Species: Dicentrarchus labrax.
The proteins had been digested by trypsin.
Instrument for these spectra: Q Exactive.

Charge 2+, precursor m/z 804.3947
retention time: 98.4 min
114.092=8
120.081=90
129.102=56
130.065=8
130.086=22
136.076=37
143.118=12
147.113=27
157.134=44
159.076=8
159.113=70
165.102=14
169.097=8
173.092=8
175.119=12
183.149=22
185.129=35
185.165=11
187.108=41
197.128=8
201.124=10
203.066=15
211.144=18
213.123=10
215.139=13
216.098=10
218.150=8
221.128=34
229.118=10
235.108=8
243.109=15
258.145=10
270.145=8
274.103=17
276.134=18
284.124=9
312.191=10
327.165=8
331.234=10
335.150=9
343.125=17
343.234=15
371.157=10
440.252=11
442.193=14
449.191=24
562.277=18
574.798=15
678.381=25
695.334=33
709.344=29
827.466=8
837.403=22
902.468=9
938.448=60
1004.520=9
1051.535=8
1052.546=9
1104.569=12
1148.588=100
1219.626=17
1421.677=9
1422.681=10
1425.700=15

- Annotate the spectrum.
  175.119 -> y1, 335.150 -> y2, 449.191 -> y3, 562.277 -> y4, 709.344 -> y5, 837.403 -> y6, 938.448 -> y7, 1051.535 -> y8, 1148.588 -> y9, 574.798 -> y9^2, 1219.626 -> y10, 1421.677 -> y12, 187.108 -> b2, 169.097 -> b2-18, 371.157 -> b4-18, 442.193 -> b5-18, 159.113 -> a2, 183.149 -> internal-PI-28, 197.128 -> internal-IT-18, 203.066 -> internal-SD, 211.144 -> internal-PI, 215.139 -> internal-IT, 274.103 -> internal-SDA, 276.134 -> internal-QF, 284.124 -> internal-DAP, 312.191 -> internal-PIT, 440.252 -> internal-PITQ, 120.081 -> imm(F), 1052.546 -> y8+i, 1422.681 -> y12+i

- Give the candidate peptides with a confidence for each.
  {"SVSDAPITQFINC(+57.02)R": 0.99}